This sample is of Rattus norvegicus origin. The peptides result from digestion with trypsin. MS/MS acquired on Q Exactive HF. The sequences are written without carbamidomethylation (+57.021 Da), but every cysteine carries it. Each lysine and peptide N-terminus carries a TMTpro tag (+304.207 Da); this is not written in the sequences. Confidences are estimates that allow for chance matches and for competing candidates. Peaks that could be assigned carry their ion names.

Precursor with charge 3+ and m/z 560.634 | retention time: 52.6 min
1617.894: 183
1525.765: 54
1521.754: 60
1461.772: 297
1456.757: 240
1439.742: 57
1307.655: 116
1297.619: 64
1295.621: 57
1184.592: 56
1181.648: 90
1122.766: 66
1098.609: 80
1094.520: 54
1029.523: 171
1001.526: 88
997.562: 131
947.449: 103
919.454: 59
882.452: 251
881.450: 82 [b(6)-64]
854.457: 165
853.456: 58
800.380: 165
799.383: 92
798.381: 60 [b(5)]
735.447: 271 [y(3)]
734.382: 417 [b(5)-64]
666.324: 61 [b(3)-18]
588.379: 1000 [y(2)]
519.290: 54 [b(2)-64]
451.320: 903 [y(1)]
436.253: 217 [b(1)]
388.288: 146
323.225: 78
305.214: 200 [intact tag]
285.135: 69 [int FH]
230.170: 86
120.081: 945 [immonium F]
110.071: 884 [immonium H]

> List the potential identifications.
MM(ox)TGGFFHK
How sure: confident